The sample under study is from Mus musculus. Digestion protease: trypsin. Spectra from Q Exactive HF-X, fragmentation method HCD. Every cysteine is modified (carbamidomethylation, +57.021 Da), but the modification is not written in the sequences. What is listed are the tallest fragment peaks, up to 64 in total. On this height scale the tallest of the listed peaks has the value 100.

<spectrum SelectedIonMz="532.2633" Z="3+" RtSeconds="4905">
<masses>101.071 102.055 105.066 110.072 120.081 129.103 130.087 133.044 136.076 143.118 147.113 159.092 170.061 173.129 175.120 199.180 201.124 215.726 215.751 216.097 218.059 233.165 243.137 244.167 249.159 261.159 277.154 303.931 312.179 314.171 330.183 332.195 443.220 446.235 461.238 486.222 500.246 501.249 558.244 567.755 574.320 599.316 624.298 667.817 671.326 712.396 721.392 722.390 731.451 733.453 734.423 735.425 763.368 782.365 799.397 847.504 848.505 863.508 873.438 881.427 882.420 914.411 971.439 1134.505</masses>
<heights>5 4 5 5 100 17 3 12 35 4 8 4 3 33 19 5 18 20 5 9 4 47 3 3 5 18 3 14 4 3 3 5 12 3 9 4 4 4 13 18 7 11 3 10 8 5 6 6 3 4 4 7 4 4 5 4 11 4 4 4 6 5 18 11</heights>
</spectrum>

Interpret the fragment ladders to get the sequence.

Precursor at m/z 532.2633 and 3+, hence neutral mass 1593.768 Da.

Take water plus a proton (19.018) as the start and read the y series from the C-terminus:
y1 175.120: +156.102 = R
y2 312.179: +137.059 = H
y3 443.220: +131.041 = M
y4 558.244: +115.024 = D
y5 671.326: +113.082 = L/I
y6 799.397: +128.071 = Q
y7 914.411: +115.014 = D
y8 971.439: +57.028 = G
y9 1134.505: +163.066 = Y
What is left from the last y ion to MH+: 460.27 = a stretch that the mass alone does not identify

That gives [460.27 Da]YGDQLDMHR; these steps do not settle the rest. L = Leu or Ile.

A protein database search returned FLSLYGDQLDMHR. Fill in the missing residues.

FLSL weighs 460.269, for the gap of 460.27.
Total: 1593.761 Da calculated, 1593.768 Da from the precursor.

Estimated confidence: 0.99
Identified fragments: 120.081 -> imm F, 233.165 -> a2, 136.076 -> imm Y, 173.129 -> internal LS-CO, 175.120 -> y1, 567.755 -> y9++, 201.124 -> internal LS, 261.159 -> b2, 971.439 -> y8, 558.244 -> y4, 443.220 -> y3, 1134.505 -> y9, 667.817 -> y11++, 671.326 -> y5, 101.071 -> imm Q, 110.072 -> imm H, 914.411 -> y7, 799.397 -> y6, 249.159 -> internal LY-CO, 782.365 -> y6-NH3, 486.222 -> y8++, 312.179 -> y2, 330.183 -> b3-H2O, 277.154 -> internal LY, 624.298 -> y10++